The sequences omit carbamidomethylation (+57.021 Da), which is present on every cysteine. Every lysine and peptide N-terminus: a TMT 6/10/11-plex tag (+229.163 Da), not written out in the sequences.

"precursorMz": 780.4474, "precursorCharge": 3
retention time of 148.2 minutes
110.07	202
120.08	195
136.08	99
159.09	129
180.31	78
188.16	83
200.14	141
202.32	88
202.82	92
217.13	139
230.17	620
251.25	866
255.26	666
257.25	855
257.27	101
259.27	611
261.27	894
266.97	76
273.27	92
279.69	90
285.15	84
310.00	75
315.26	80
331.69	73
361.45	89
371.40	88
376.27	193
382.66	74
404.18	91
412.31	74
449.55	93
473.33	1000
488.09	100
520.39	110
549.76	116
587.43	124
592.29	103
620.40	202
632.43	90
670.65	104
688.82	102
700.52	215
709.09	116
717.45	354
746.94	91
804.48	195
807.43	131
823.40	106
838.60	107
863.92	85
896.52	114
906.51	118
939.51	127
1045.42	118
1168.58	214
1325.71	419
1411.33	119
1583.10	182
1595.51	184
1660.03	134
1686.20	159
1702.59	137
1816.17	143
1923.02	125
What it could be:
  KLMYSEDPLSPFPK, probability 99%
Modified residues: only the fixed ones; Elemental formula: C101[13C]12H178N19[15N]3O28S; Calculated mass: 2338.3215 Da; Error: -0.5 ppm; Share of listed intensity explained: 28%; Cleavages seen: 8 of 13; Source protein: Uncharacterized protein (MGAL_10B000373, A0A8B6EN21); Protein's organism: Mytilus galloprovincialis; Order not shown by the fragments: M3-D7, P8-L9
Annotated peaks:
110.07	202 unassigned
120.08	195 F immonium
136.08	99 Y immonium
159.09	129 unassigned
180.31	78 unassigned
188.16	83 unassigned
200.14	141 unassigned
202.32	88 unassigned
202.82	92 unassigned
217.13	139 unassigned
230.17	620 intact tag
251.25	866 unassigned
255.26	666 unassigned
257.25	855 unassigned
257.27	101 unassigned
259.27	611 unassigned
261.27	894 unassigned
266.97	76 unassigned
273.27	92 unassigned
279.69	90 unassigned
285.15	84 unassigned
310.00	75 unassigned
315.26	80 unassigned
331.69	73 unassigned
361.45	89 unassigned
371.40	88 unassigned
376.27	193 y1
382.66	74 unassigned
404.18	91 unassigned
412.31	74 unassigned
449.55	93 unassigned
473.33	1000 y2
488.09	100 unassigned
520.39	110 unassigned
549.76	116 unassigned
587.43	124 b1
592.29	103 unassigned
620.40	202 y3
632.43	90 unassigned
670.65	104 unassigned
688.82	102 unassigned
700.52	215 b2
709.09	116 unassigned
717.45	354 y4
746.94	91 unassigned
804.48	195 y5
807.43	131 unassigned
823.40	106 unassigned
838.60	107 unassigned
863.92	85 unassigned
896.52	114 unassigned
906.51	118 unassigned
939.51	127 unassigned
1045.42	118 unassigned
1168.58	214 unassigned
1325.71	419 b7
1411.33	119 unassigned
1583.10	182 unassigned
1595.51	184 unassigned
1660.03	134 unassigned
1686.20	159 unassigned
1702.59	137 unassigned
1816.17	143 unassigned
1923.02	125 unassigned

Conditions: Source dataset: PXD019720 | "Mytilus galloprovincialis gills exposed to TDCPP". The material is from Mytilus galloprovincialis. The sample: run type: fraction series; material: gills; mixed conditions: control, solvent control (acetone) and TDCPP 10 µg/L at 7 and 28 days; extract: high pH reversed-phase peptide fraction; fraction: fraction 7. The proteins underwent trypsin digestion. Acquisition was done on LTQ Orbitrap Elite.